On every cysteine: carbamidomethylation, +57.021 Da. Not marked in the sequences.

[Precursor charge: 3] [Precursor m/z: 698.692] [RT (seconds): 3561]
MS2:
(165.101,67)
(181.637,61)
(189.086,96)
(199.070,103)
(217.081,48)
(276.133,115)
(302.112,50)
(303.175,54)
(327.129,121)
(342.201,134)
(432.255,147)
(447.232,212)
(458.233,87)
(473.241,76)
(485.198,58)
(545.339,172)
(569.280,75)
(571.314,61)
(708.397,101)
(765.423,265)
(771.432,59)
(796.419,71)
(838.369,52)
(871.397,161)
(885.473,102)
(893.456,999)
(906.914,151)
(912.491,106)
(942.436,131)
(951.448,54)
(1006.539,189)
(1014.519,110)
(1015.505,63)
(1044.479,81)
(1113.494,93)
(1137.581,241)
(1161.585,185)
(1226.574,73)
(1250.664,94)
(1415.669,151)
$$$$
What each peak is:
893.46 → y7
1137.58 → y9
447.23 → y7^2
1006.54 → y8
342.20 → internal IDL
327.13 → b3-18
199.07 → b2-18
189.09 → a2
1250.66 → y10
473.24 → internal DLLM
569.28 → y4
485.20 → b5-18
303.18 → y2
217.08 → b2
Likeliest peptide: DTQSAIDLLMIPNLHEQR (0.90)
Mods: none
Elemental formula: C89H148N26O30S
Intensity explained: 47%
Species: Saccharomyces cerevisiae
Observed mass: 2093.054 Da
Order not shown by the fragments: D1-T2, Q3-L8, P12-L14, H15-E16, Q17-R18

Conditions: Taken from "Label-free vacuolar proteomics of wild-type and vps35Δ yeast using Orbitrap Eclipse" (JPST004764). organism=Saccharomyces cerevisiae. The protease here was trypsin. Instrument: Orbitrap Eclipse (fragmentation by HCD).